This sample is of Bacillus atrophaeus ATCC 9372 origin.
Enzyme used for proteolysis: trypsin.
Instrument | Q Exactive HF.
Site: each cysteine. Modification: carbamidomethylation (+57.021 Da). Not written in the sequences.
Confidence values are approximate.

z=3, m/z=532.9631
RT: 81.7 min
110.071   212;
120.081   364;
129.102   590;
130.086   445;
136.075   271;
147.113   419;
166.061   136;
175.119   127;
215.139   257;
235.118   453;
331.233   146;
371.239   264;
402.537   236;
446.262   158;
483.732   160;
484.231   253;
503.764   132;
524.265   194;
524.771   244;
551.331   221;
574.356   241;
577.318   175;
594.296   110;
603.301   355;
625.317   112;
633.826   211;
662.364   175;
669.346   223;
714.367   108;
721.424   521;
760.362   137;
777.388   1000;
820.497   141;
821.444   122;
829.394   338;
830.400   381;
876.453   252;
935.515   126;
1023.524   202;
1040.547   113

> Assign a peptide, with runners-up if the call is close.
  RLTYQDVFKDALK (99%)

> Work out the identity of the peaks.
- Imm-F, 120.08
- y1-H2O, 129.10
- y1-NH3, 130.09
- Imm-Y, 136.08
- y1, 147.11
- int. LT, 215.14
- y3, 331.23
- b3, 371.24
- y4, 446.26
- y5, 574.36
- b10-NH3++, 625.32
- b10++, 633.83
- b5, 662.36
- b11++, 669.35
- y6, 721.42
- b6-NH3, 760.36
- b6, 777.39
- y7, 820.50
- b7, 876.45
- y8, 935.52
- b8, 1023.52